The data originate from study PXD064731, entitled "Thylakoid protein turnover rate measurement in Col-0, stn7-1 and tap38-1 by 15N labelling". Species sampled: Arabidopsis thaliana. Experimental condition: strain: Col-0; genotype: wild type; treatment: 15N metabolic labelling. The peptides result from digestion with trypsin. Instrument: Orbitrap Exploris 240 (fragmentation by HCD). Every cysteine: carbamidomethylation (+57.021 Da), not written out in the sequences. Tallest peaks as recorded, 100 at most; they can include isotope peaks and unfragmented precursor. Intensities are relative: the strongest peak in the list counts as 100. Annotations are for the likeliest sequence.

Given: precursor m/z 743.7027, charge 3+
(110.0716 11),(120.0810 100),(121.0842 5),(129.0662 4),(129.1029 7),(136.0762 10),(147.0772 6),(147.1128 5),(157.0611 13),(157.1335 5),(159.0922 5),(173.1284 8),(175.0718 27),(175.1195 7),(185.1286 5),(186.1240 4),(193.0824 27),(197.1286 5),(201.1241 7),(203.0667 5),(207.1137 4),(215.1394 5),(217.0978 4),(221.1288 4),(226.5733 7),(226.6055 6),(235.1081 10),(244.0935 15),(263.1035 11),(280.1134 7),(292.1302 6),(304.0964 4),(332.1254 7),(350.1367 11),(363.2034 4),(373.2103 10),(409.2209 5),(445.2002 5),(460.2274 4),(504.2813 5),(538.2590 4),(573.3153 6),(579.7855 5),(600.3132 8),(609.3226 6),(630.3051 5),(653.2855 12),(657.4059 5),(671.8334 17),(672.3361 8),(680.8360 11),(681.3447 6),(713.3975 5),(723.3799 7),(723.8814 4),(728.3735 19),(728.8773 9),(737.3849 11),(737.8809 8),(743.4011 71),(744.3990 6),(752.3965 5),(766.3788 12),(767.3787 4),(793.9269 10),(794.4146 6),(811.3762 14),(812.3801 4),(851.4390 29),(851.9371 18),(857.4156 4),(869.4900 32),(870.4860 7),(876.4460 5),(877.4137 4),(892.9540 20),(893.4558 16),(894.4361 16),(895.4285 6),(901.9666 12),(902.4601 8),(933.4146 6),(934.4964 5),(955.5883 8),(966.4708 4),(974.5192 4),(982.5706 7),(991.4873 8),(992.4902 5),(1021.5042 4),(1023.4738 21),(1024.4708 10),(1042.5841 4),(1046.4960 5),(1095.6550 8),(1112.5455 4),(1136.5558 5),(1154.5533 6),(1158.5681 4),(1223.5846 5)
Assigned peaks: [(193.0824, "y2"), (280.1134, "y3"), (609.3226, "b5"), (811.3762, "b7"), (1021.5042, "b9"), (1158.5681, "b10"), (579.7855, "b10^2"), (630.3051, "b11^2"), (680.8360, "b12^2"), (737.3849, "b13^2"), (793.9269, "b14^2"), (851.4390, "b15^2"), (901.9666, "b16^2"), (175.0718, "y2-18"), (671.8334, "b12-18^2"), (728.3735, "b13-18^2"), (892.9540, "b16-18^2"), (966.4708, "b17-18^2"), (173.1284, "int(LS-28)"), (197.1286, "int(TI-18)"), (201.1241, "int(LS)"), (203.0667, "int(SD)"), (207.1137, "int(FS-28)"), (215.1394, "int(TI)"), (217.0978, "int(FS-18)"), (235.1081, "int(FS)"), (110.0716, "Imm-H"), (120.0810, "Imm-F"), (159.0922, "Imm-W"), (121.0842, "Imm-F 13C"), (672.3361, "b12-18^2 13C"), (728.8773, "b13-18^2 13C"), (737.8809, "b13^2 13C"), (812.3801, "b7 13C"), (851.9371, "b15^2 13C"), (893.4558, "b16-18^2 13C"), (902.4601, "b16^2 13C")]
Likeliest peptide: WATHLSDPLHTTIIDTFSSS, confident, 99%
Modifications: none
Elemental formula: C100H149N25O33
Monoisotopic mass: 2228.0750 Da
Error: +5.1 ppm
Explained intensity: 48%
Bonds covered: 12 of 19
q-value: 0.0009
Measured neutral mass: 2228.086 Da
Residues the ladder does not order: W1-L5, S6-D7, P8-L9